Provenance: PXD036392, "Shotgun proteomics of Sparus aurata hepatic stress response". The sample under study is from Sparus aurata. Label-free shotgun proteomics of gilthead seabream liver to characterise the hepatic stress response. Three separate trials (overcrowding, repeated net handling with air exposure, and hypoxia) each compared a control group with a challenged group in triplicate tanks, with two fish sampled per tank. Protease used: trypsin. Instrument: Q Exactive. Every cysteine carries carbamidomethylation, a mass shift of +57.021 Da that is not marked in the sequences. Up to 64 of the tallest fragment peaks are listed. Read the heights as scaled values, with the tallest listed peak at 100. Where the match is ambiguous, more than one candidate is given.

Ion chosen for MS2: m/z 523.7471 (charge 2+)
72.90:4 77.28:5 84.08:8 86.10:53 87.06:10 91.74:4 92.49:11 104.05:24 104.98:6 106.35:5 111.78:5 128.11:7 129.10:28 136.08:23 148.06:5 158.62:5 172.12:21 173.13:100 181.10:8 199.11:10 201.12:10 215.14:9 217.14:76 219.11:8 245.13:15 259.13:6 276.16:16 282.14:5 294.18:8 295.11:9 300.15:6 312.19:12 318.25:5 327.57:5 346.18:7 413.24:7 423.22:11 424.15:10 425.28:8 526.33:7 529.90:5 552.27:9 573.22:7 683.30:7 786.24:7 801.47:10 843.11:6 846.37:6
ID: SIYMEFEK, probability 99%
Precursor error: +0.6 ppm
Intensity explained: 51%
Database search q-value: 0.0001
Order not shown by the fragments: S1-I2, E7-K8
Peak annotations:
| m/z | ion |
|---|---|
| 84.08 | Imm-K-NH3 |
| 86.10 | Imm-L/I |
| 104.05 | Imm-M |
| 129.10 | y(1)-H2O+ |
| 136.08 | Imm-Y |
| 173.13 | a(2)+ |
| 201.12 | b(2)+ |
| 259.13 | y(2)-NH3+ |
| 276.16 | y(2)+ |
| 295.11 | int. YM |
| 346.18 | b(3)-H2O+ |
| 423.22 | y(3)+ |
| 424.15 | int. YME |
| 552.27 | y(4)+ |
| 683.30 | y(5)+ |
| 846.37 | y(6)+ |